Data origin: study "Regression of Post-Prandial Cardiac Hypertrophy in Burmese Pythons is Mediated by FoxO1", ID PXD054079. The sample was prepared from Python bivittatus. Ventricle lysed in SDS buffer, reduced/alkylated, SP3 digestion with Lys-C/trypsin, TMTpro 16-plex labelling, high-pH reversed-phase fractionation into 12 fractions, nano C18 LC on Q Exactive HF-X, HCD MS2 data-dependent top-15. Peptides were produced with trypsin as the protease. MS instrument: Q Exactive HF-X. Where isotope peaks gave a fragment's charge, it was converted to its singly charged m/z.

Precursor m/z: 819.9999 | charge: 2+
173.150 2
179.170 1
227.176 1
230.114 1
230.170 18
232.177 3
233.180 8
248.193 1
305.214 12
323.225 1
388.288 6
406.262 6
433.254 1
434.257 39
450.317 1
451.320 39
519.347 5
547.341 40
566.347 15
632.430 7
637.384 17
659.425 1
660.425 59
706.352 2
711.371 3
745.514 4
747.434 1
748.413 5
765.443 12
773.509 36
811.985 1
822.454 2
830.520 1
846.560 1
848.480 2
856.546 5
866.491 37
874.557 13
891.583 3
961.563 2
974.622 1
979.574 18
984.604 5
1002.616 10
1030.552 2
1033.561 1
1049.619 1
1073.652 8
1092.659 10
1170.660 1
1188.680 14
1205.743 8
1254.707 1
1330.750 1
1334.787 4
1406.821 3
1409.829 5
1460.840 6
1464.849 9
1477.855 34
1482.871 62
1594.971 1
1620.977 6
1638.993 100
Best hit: (tmtpro)-Q(deam)LLITQADK(tmtpro) [0.99]
PTMs: a TMTpro tag on the N-terminus, deamidation on Q1 and a TMTpro tag on K9; Chemical formula: C61[13C]14H129N13[15N]4O22; Error: +0.2 ppm; Intensity explained: 74%; Bonds covered: 8 of 8; Species: Python bivittatus; Neutral mass: 1637.985 Da; Residues the ladder does not order: none
Marked peaks:
227.176  int. LL
230.114  int. TQ
305.214  whole tag
406.262  a1
434.257  b1
451.320  y1
519.347  a2
547.341  b2
566.347  y2
632.430  a3
637.384  y3
660.425  b3
745.514  a4
747.434  y4-H2O
748.413  y4-NH3
765.443  y4
773.509  b4
846.560  a5
848.480  y5-H2O
856.546  b5-H2O
866.491  y5
874.557  b5
961.563  y6-H2O
974.622  a6
979.574  y6
984.604  b6-H2O
1002.616  b6
1073.652  b7
1092.659  y7
1170.660  b8-H2O
1188.680  b8
1205.743  y8
1638.993  precursor